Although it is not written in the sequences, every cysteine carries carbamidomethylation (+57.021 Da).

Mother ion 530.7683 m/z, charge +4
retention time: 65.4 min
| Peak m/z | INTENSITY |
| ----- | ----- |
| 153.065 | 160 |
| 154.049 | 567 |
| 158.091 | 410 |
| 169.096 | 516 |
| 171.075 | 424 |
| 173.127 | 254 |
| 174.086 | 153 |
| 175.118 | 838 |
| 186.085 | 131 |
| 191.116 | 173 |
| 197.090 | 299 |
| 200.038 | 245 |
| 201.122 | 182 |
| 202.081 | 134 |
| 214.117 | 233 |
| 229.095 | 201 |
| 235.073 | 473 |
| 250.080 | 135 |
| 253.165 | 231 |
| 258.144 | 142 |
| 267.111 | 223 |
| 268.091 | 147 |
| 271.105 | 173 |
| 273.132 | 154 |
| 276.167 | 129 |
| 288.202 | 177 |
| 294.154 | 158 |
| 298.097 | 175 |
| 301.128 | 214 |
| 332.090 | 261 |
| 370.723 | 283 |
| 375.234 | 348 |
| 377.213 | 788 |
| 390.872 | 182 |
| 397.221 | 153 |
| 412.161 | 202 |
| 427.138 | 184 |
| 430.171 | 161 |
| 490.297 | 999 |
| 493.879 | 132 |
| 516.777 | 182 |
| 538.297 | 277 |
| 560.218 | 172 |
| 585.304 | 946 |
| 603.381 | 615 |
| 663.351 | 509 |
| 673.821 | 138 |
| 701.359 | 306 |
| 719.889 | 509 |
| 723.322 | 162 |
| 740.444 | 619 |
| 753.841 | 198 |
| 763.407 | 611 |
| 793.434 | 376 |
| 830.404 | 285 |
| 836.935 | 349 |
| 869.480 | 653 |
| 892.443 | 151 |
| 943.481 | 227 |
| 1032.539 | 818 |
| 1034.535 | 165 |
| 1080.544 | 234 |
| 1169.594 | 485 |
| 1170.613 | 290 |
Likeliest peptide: VNSM[Oxidation]FSLGVHYEHLLTTR
Estimated confidence: 99%
Mods: oxidation on M4
Formula: C94H146N26O28S
Share of listed intensity explained: 60%
Bonds covered: 14 of 17
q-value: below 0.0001
Protein match: Uncharacterized protein (NITMOv2_1266, A0A0K2G9Z6)
Species: Nitrospira moscoviensis
Observed mass: 2119.044 Da
Ions assigned:
175.118	y1 +R
276.167	y2 +T
377.213	y3 +T
490.297	y4 +L
603.381	y5 +L
740.444	y6 +H
370.723	y6(2+)
869.480	y7 +E
1032.539	y8 +Y
516.777	y8(2+)
1169.594	y9 +H
585.304	y9(2+)
663.351	y11(2+) +GV
719.889	y12(2+) +L
763.407	y13(2+) +S
836.935	y14(2+) +F
214.117	b2 +VN
158.091	y1-17
197.090	b2-17
430.171	b4-18
173.127	int(SL-28)
174.086	int(NS-28)
201.122	int(SL)
202.081	int(NS)
235.073	int(SM[Oxidation])
258.144	int(SLG)
273.132	int(HY-28)
294.154	int(GVH)
301.128	int(HY)
Probable co-eluting peptide: NAFDGICHEHLEYYSLR/4 at m/z 531.74, with y2 288.202, y3 375.234, y4 538.297, y5 701.359, y6 830.404, y7 943.481, y8 1080.544

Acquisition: The sample was sourced from Nitrospira moscoviensis. Sample conditions: run type: fraction series; strain: M-1; genome: NZ_CP011801.1; material: cells; medium: NOB mineral salts medium with nitrite; setting: membrane bioreactor, steady state; extract: soluble protein fraction, high pH reversed-phase fractionated; fraction: high pH fraction 8. The peptides come from proteins digested with trypsin. For these measurements the instrument was Q Exactive.